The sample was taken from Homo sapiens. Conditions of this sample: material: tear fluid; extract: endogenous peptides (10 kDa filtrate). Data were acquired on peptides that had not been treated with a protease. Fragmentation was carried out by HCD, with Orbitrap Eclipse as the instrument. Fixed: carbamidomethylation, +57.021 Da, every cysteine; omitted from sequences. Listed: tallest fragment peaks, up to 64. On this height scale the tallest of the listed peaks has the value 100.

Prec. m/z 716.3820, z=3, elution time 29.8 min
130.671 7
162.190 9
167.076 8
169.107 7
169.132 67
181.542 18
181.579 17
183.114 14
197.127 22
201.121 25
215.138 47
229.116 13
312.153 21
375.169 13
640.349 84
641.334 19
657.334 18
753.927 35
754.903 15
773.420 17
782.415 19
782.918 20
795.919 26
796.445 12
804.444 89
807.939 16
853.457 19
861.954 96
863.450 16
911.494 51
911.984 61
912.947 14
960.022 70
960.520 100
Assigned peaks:
215.138  y2 +PV
375.169  y3 +C
657.334  y6 +PGK
753.927  y13++
804.444  y14++ +T
861.954  y15++ +D
911.494  y16++ +V
960.022  y17++ +P
640.349  y17+++
229.116  b2 +LD
197.127  y2-H2O
795.919  y14-NH3++
853.457  y15-NH3++
201.121  a2
312.153  int DPV
960.520  y17++ isotope
Interpretation: LDPVDTPNPTRRKPGKCPV
How sure: fairly high
PTMs: only the fixed ones
Molecular formula: C92H155N29O28S
Mass error: -3.5 ppm
Intensity explained: 67%
Bonds covered: 8 of 18
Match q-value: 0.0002
Protein match: Antileukoproteinase (SLPI, P03973)
Location: 73-91
Taxon: Homo sapiens
Neutral mass: 2146.124 Da
Order not shown by the fragments: L1-D2, P7-K13, P14-K16, P18-V19